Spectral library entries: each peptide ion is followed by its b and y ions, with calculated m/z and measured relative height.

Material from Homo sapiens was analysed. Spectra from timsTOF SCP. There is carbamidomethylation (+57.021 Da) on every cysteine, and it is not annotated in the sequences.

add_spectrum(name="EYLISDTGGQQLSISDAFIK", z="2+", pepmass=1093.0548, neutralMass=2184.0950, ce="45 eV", mass_to_charge=[293.113,406.197,519.281,593.329,680.361,721.340,1363.722], rel_int=[78.7,100.0,63.1,68.9,89.3,78.7,71.8], annotation=["b2","b3","b4","y5","y6","b6","y13"])

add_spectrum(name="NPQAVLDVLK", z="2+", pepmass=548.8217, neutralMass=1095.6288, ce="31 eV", mass_to_charge=[260.197,340.162,359.265,411.199,474.292,510.267,587.376,623.351,686.445,738.378,757.482,837.446,885.540], rel_int=[88.8,55.6,62.1,33.2,55.2,29.7,52.1,36.2,97.4,54.7,100.0,40.9,30.2], annotation=["y2","b3","y3","b4","y4","b5","y5","b6","y6","b7","y7","b8","y8"])

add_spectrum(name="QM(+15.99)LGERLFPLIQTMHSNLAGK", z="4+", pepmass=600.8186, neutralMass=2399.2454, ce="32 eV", mass_to_charge=[275.171,276.101,363.698,388.255,543.772,544.781,589.330,600.314,601.324,656.856,705.382,726.389,857.430,958.477,991.503,1086.536], rel_int=[51.8,40.4,44.0,22.7,31.9,96.4,81.5,15.6,64.6,100.0,73.0,79.4,29.8,54.6,75.2,25.5], annotation=["y3","b2","y7++","y4","y10++","b9++","y6","y11++","b10++","y12++","y13++","y7","y8","y9","b8","y10"])

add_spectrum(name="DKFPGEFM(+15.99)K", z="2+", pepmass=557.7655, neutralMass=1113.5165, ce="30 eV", mass_to_charge=[294.148,391.198,441.217,545.272,627.281,674.314,724.333,821.383,871.402], rel_int=[74.5,100.0,64.5,43.6,34.2,40.3,98.0,34.2,47.7], annotation=["y2","b3","y3","b5","y5","b6","y6","b7","y7"])

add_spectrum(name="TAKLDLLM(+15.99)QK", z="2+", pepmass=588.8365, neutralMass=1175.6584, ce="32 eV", mass_to_charge=[301.187,414.271,422.207,529.298,535.291,642.382,648.375,755.466,763.402,876.486,1004.581], rel_int=[48.8,67.9,36.3,33.3,35.1,57.7,58.3,28.0,100.0,44.7,29.2], annotation=["b3","b4","y3","b5","y4","b6","y5","b7","y6","y7","y8"])

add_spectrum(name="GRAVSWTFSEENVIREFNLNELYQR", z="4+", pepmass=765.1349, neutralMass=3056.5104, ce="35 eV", mass_to_charge=[329.177,379.701,466.241,471.267,579.325,625.794,657.347,822.410,968.997,1062.019], rel_int=[100.0,71.7,34.8,47.1,48.1,39.0,58.8,11.8,53.5,36.4], annotation=["b6++","b7++","y3","b5","y4","b11++","b6","y6","y15++","b18++"])

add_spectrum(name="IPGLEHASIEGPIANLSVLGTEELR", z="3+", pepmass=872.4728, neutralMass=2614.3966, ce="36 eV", mass_to_charge=[502.275,546.288,552.788,657.856,693.375,704.357,806.938,817.441,899.989,918.504,1003.542,1104.568], rel_int=[91.4,46.1,100.0,94.2,95.2,57.7,54.8,67.3,95.2,33.6,40.4,69.2], annotation=["y9++","y4","b11++","b13++","b14++","y6","b16++","y7","b18++","b9","y9","b11"])

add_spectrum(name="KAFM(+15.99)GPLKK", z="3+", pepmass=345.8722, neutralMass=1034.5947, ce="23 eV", mass_to_charge=[275.208,347.208,388.292,418.739,445.252,542.366,551.265,689.401,836.470], rel_int=[63.4,100.0,67.2,82.8,6.7,22.4,75.4,68.7,39.6], annotation=["y2","b3","y3","y7++","b8++","y5","b5","y6","y7"])

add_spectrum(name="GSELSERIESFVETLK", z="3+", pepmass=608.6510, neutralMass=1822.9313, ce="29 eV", mass_to_charge=[260.197,380.185,387.187,490.287,589.356,611.346,675.867,719.383,736.424,759.363,775.925,823.456,839.420,840.446,872.447,952.499,1001.490], rel_int=[52.4,100.0,39.4,49.2,84.4,71.3,74.6,99.2,55.8,55.8,89.4,51.7,61.5,75.4,78.7,64.7,43.4], annotation=["y2","b7++","b4","y4","y5","y10++","y11++","y12++","y6","b7","y13++","y7","b15++","y14++","b8","y8","b9"])

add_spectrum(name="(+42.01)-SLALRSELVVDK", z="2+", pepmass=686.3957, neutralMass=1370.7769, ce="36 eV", mass_to_charge=[262.140,314.171,361.208,427.255,460.277,573.361,583.356,799.431,912.515,1011.583,1110.652,1129.658,1225.679], rel_int=[96.4,100.0,89.1,53.3,69.1,57.6,32.7,49.7,51.5,61.2,26.0,37.0,49.1], annotation=["y2","b3","y3","b4","y4","y5","b5","b7","b8","b9","b10","y10","b11"])

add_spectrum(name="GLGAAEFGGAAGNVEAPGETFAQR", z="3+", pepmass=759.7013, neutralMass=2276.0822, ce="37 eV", mass_to_charge=[299.171,303.178,370.208,374.215,453.227,488.746,499.251,521.283,553.267,602.801,622.331,646.320,703.341,751.373,759.371,760.362,808.395,816.392,831.400,889.926,902.437,905.448,976.485,1073.501,1105.527,1172.569,1301.612,1526.723], rel_int=[23.6,29.1,22.5,32.7,49.1,56.3,100.0,32.0,25.5,25.5,25.1,25.8,26.9,10.2,61.8,33.4,54.5,38.5,25.5,35.6,25.8,55.3,44.7,28.0,33.8,17.8,46.9,3.3], annotation=["b4","y2","b5","y3","y8++","y9++","b6","y4","y10++","y11++","y5","b7","b8","y6","y15++","b9","y7","y17++","b10","y18++","b11","y8","y9","b13","y10","b14","b15","b18"])

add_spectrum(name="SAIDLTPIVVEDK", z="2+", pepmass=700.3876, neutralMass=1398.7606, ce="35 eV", mass_to_charge=[262.140,272.160,387.187,391.182,490.251,500.271,589.319,601.319,702.403,799.456,900.504,1009.593,1013.588,1128.615], rel_int=[30.7,71.3,78.7,60.9,43.2,39.6,77.6,50.5,46.9,100.0,67.7,39.6,34.4,38.0], annotation=["y2","b3","b4","y3","y4","b5","y5","b6","y6","y7","y8","b10","y9","y10"])

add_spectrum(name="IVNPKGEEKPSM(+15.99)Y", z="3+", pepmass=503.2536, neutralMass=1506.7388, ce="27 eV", mass_to_charge=[329.117,513.201,542.753,591.279,648.300,697.835,899.382,956.403], rel_int=[49.7,68.6,86.3,100.0,81.7,62.3,34.3,48.0], annotation=["y2","y4","y9++","y10++","y11++","y12++","y7","y8"])

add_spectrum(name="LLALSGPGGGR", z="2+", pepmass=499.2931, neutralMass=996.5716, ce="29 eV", mass_to_charge=[227.175,289.162,298.213,346.183,411.297,443.236,498.329,500.258,555.350,587.290,700.374,771.411,884.495], rel_int=[19.9,13.2,63.7,23.8,17.1,47.1,14.0,60.4,19.7,100.0,43.5,88.3,25.7], annotation=["b2","y3","b3","y4","b4","y5","b5","y6","b6","y7","y8","y9","y10"])